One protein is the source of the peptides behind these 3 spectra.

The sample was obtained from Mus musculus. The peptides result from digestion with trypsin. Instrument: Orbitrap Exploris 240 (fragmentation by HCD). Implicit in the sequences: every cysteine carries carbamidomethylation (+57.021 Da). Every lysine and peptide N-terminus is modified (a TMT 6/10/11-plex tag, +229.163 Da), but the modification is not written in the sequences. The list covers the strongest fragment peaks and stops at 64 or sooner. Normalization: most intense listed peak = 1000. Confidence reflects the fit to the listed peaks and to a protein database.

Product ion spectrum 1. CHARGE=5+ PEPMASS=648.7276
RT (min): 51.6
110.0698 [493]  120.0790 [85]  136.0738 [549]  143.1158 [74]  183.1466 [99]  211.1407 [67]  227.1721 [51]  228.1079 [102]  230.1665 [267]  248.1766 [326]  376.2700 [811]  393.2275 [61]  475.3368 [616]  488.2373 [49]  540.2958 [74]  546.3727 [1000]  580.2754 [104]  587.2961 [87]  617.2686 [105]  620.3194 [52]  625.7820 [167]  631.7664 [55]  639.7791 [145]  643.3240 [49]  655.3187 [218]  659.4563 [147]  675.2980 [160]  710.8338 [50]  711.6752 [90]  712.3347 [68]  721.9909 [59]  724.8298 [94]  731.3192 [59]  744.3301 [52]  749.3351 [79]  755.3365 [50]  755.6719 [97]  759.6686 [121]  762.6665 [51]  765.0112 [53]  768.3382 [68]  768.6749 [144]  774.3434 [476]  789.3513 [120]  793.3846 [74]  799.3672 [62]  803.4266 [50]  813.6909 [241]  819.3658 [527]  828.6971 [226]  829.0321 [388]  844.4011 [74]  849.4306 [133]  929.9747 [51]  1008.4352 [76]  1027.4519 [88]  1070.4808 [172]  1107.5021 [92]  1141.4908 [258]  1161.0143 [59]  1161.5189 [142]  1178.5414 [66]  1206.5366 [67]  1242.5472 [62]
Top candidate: YFDGSGGNNHAVEHYRETGYPLAVK (strong, 90%)
Labelled peaks: imm H 110.0698, imm F 120.0790, imm Y 136.0738, int. PL-CO 183.1466, int. PL 211.1407, intact tag 230.1665, y1 376.2700, b1 393.2275, y2 475.3368, b2 540.2958, y3 546.3727, b10++ 639.7791, b3 655.3187, y4 659.4563, b11++ 675.2980, b4 712.3347, b12++ 724.8298, b18+++ 755.3365, b18+++ isotope 755.6719, b19+++ 774.3434, b13++ 789.3513, b5 799.3672, b20+++ 828.6971, b20+++ isotope 829.0321, b8 1027.4519, b9 1141.4908, b19++ 1161.0143, b19++ isotope 1161.5189, b20++ 1242.5472

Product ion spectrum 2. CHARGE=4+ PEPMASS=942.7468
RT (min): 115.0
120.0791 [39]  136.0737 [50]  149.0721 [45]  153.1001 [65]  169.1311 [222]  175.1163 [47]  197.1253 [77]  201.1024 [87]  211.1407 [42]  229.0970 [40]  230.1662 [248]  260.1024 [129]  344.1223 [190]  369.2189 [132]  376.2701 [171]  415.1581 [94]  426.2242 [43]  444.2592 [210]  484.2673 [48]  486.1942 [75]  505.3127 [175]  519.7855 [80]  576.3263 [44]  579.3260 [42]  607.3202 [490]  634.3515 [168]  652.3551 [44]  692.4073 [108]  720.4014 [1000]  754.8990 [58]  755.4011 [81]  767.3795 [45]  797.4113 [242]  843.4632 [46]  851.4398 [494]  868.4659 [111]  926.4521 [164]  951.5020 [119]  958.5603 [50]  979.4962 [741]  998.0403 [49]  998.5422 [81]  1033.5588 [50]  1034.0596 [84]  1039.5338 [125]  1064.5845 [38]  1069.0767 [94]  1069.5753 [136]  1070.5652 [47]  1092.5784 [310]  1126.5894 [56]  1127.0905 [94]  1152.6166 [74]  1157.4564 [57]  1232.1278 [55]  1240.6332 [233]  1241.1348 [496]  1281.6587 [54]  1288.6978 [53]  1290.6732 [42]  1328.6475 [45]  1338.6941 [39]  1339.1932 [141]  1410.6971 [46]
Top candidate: VDYIMQLPVPMDAALNKEELLEYEEK (very strong, 99%)
Labelled peaks: imm Y 136.0737, int. PV-CO 169.1311, int. PV 197.1253, int. PM-CO 201.1024, int. LP 211.1407, int. PM 229.0970, intact tag 230.1662, int. MQ 260.1024, int. PMD 344.1223, y1 376.2701, int. PMDA 415.1581, b2 444.2592, int. PMDAA 486.1942, y2 505.3127, a3 579.3260, b3 607.3202, y3 634.3515, a4 692.4073, b4 720.4014, y4 797.4113, b5 851.4398, y5 926.4521, a6 951.5020, b6 979.4962, y12++ 998.0403, y12++ isotope 998.5422, y13++ 1033.5588, y13++ isotope 1034.0596, y6 1039.5338, a7 1064.5845, y14++ 1069.0767, y14++ isotope 1069.5753, b7 1092.5784, y15++ 1126.5894, y15++ isotope 1127.0905, y7 1152.6166, y17-NH3++ 1232.1278, y17++ 1240.6332, y17++ isotope 1241.1348, y8 1281.6587, b9 1288.6978, y19++ 1338.6941, y9 1410.6971

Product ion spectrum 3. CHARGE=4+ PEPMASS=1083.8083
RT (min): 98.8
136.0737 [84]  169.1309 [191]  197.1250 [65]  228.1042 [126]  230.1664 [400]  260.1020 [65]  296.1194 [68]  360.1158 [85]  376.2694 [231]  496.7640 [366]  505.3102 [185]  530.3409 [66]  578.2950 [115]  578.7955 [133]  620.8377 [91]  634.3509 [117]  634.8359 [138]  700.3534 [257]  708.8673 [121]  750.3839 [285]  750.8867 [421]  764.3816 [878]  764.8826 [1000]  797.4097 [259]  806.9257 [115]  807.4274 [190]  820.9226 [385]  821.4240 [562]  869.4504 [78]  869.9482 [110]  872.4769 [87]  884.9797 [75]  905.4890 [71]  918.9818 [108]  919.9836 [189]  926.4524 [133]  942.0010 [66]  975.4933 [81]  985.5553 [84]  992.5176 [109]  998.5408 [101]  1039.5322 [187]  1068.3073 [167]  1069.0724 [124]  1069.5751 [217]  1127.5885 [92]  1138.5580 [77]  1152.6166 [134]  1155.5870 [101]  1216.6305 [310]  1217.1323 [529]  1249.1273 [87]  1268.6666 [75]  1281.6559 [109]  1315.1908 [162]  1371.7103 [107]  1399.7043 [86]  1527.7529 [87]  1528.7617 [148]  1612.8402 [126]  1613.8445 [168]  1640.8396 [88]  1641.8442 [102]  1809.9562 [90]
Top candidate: YTQRVDYIMQLPVPM(ox)DAALNKEELLEYEEK (very strong, 99%)
Labelled peaks: imm Y 136.0737, int. PV-CO 169.1309, int. PV 197.1250, intact tag 230.1664, int. MQ 260.1020, int. PM(ox)D 360.1158, y1 376.2694, b6++ 496.7640, y2 505.3102, b7++ 578.2950, b7++ isotope 578.7955, y3 634.3509, b8++ 634.8359, b9++ 700.3534, b10++ 764.3816, b10++ isotope 764.8826, y4 797.4097, b11++ 820.9226, b11++ isotope 821.4240, b12++ 869.4504, b12++ isotope 869.9482, b13++ 918.9818, y5 926.4524, b6-NH3 975.4933, b6 992.5176, y6 1039.5322, y14++ 1069.0724, y14++ isotope 1069.5751, a7 1127.5885, b7-NH3 1138.5580, y7 1152.6166, b7 1155.5870, b8 1268.6666, y8 1281.6559, a9 1371.7103, b9 1399.7043, b10 1527.7529, b10 isotope 1528.7617, a11 1612.8402, a11 isotope 1613.8445, b11 1640.8396, b11 isotope 1641.8442

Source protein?
Ubiquitin carboxyl-terminal hydrolase 5 (Usp5, P56399).

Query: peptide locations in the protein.
YFDGSGGNNHAVEHYRETGYPLAVK (223-247), YTQRVDYIMQLPVPMDAALNKEELLEYEEK (479-508), VDYIMQLPVPMDAALNKEELLEYEEK (483-508).

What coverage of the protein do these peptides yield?
The peptides cover 55 of the 858 residues, i.e. 6%.